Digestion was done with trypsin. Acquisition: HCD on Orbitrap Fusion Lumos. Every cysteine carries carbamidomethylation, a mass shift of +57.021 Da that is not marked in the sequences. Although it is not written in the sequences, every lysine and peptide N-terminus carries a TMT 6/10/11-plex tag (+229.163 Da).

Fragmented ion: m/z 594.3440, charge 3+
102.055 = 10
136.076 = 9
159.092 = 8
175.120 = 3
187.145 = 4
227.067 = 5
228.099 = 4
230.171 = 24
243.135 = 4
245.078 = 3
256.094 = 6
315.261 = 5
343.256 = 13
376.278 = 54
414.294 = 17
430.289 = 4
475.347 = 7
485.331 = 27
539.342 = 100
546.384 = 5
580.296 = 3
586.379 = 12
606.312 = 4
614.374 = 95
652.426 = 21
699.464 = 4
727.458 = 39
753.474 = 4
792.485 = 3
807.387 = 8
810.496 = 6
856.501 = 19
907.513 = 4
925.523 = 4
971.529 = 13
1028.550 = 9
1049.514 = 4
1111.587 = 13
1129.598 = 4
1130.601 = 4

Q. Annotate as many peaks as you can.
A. y1 376.278; y2 539.342; y3 652.426; y4 753.474; y5 810.496; y6 925.523; b1 343.256; b2 414.294; b3 485.331; b4 614.374; b5 727.458; b6 856.501; b7 971.529; b8 1028.550; b9 1129.598; y5-H2O 792.485; y6-H2O 907.513; b9-H2O 1111.587; a1 315.261; a4 586.379; a5 699.464; int EN(deam)-H2O 227.067; int EL 243.135; int EN(deam) 245.078; Imm-E 102.055; Imm-Y 136.076; whole tag 230.171; b9 M+1 1130.601

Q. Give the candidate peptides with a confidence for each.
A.
1) LAAELEN(deam)GTLYK: almost certain, 99%

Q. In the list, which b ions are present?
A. b1, b2, b3, b4, b5, b6, b7, b8 and b9.

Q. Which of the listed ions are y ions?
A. y1, y2, y3, y4, y5 and y6.